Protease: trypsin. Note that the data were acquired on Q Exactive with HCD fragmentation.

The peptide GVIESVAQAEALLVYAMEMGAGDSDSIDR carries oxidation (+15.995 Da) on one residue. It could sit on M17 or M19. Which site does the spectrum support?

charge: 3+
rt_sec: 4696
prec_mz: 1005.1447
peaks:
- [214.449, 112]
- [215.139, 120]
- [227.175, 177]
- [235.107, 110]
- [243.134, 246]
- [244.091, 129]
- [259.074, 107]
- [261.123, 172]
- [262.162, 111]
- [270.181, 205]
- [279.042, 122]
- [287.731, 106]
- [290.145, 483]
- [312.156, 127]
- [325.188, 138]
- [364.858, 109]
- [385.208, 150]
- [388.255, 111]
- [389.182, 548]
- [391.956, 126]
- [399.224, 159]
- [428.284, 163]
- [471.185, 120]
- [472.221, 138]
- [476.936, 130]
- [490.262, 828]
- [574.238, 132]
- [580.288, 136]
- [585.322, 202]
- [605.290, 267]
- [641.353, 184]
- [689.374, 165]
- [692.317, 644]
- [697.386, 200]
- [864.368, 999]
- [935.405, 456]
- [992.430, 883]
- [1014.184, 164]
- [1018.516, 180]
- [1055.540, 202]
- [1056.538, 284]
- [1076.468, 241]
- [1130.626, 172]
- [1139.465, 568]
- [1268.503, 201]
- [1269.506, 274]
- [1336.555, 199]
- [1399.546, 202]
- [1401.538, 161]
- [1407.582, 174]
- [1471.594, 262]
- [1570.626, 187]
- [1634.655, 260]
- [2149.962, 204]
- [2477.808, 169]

The modification is placed on M19, which gives GVIESVAQAEALLVYAMEM(ox)GAGDSDSIDR. Compatible with y11 at 1139.465 and y12 at 1268.503: M19. Not compatible: M17.

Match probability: 0.99
Fragment matches: 215.139 = int(IE-CO), 227.175 = int(LL), 235.107 = int(YA), 243.134 = int(IE), 244.091 = int(AGD), 270.181 = b3, 290.145 = y2, 385.208 = int(AEAL), 399.224 = b4, 490.262 = y4, 585.322 = b6, 605.290 = y5, 692.317 = y6, 864.368 = y8, 935.405 = y9, 992.430 = y10, 1055.540 = b11, 1139.465 = y11, 1268.503 = y12, 1269.506 = y12 M+1, 1399.546 = y13